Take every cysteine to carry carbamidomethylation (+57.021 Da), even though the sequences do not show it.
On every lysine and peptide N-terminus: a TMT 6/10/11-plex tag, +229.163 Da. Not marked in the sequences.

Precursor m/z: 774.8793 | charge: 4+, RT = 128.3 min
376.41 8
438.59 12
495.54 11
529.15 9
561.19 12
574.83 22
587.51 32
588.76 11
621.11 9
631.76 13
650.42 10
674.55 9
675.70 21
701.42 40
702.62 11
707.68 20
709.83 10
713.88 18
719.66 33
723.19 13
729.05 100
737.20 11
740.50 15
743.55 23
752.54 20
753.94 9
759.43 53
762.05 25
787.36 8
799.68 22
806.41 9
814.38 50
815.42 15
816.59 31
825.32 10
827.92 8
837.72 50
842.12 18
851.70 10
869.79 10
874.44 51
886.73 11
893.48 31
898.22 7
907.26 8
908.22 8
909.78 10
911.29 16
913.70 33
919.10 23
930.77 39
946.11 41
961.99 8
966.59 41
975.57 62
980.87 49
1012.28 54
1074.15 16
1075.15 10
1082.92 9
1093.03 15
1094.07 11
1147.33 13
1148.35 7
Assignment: FDSASSSYYLDM[+15.9949]HSLPHVINPVESR, probability 99%
Mods: oxidation on M12
Chemical formula: C134[13C]4H207N34[15N]O44S
Precursor error: +0.6 ppm
Bond coverage: 12 of 24
Protein match: GPI-anchor transamidase component PIGS (PIGS, Q96S52)
Residues: 286-310
Organism: Homo sapiens
Neutral mass: 3095.488 Da
Order not shown by the fragments: F1-A4, S5-Y8, L10-D11, M12-H13, P16-H17, P21-E23, S24-R25
Explained peaks:
376.41 8 unknown
438.59 12 unknown
495.54 11 unknown
529.15 9 unknown
561.19 12 unknown
574.83 22 unknown
587.51 32 y5
588.76 11 unknown
621.11 9 unknown
631.76 13 unknown
650.42 10 b4
674.55 9 y12++
675.70 21 unknown
701.42 40 y6
702.62 11 unknown
707.68 20 unknown
709.83 10 unknown
713.88 18 unknown
719.66 33 unknown
723.19 13 unknown
729.05 100 b17+++
737.20 11 unknown
740.50 15 unknown
743.55 23 unknown
752.54 20 unknown
753.94 9 unknown
759.43 53 unknown
762.05 25 b18+++
787.36 8 unknown
799.68 22 unknown
806.41 9 unknown
814.38 50 y7
815.42 15 y7 isotope
816.59 31 y14++
825.32 10 unknown
827.92 8 unknown
837.72 50 b20+++
842.12 18 unknown
851.70 10 unknown
869.79 10 unknown
874.44 51 unknown
886.73 11 unknown
893.48 31 b7-H2O
898.22 7 unknown
907.26 8 unknown
908.22 8 unknown
909.78 10 unknown
911.29 16 unknown
913.70 33 y8
919.10 23 b14++
930.77 39 y16++
946.11 41 b23+++
961.99 8 unknown
966.59 41 b15-H2O++
975.57 62 b15++
980.87 49 unknown
1012.28 54 y17++
1074.15 16 unknown
1075.15 10 unknown
1082.92 9 unknown
1093.03 15 unknown
1094.07 11 unknown
1147.33 13 unknown
1148.35 7 unknown

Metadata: Derived from Homo sapiens. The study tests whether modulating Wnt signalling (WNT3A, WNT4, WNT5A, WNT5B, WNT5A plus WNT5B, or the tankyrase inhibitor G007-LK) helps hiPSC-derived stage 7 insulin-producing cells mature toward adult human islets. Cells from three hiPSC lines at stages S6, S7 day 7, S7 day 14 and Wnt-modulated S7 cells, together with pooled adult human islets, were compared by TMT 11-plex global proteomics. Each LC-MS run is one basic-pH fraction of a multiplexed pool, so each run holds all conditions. Sample details: run type: fraction series; material: hiPSC-derived pancreatic endocrine cells and adult pancreatic islets (mixed in TMT pool); extract: basic pH reversed-phase peptide fraction. Protease: trypsin. The peptide ions were fragmented by CID; the mass spectrometer was Orbitrap Fusion. MS2 resolution: low (0.5 m/z tolerance).